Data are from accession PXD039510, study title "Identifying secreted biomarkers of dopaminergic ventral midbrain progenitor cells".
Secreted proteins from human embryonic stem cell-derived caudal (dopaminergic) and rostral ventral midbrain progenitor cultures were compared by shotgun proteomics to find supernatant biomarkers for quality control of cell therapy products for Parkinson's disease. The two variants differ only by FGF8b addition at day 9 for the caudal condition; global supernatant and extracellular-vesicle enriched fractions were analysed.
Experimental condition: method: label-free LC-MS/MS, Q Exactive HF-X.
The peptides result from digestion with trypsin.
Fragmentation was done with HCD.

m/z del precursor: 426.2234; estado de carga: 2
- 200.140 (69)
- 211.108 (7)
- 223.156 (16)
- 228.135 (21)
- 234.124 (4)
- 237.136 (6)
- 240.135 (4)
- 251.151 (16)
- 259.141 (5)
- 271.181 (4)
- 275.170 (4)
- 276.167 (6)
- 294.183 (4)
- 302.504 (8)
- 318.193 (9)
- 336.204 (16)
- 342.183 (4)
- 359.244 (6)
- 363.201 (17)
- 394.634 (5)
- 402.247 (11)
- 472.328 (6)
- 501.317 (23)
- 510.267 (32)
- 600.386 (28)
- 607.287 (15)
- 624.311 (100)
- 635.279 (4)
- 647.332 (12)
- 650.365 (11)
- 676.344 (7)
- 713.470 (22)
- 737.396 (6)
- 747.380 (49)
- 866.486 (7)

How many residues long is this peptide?
7 residues in total.

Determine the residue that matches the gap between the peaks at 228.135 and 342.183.
The residue matching the gap of 114.048 is asparagine (N), residue mass 114.043.

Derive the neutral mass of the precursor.
It is 850.432 Da, since (m/z − 1.00728) × 2 gives that value.

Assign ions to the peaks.
y2	276.167
y3	363.201
y4	510.267
y5	624.311
y6	737.396
b2	228.135
b3	342.183
y2-NH3	259.141
y5-NH3	607.287
b2-NH3	211.108
a2	200.140

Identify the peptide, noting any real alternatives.
NLNFSTR
How sure: 99%
Also possible: none

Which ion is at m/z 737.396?
Assignment for m/z 737.396: y6, i.e. the last 6 residues (LNFSTR), charge 1+.

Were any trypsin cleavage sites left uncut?
None present.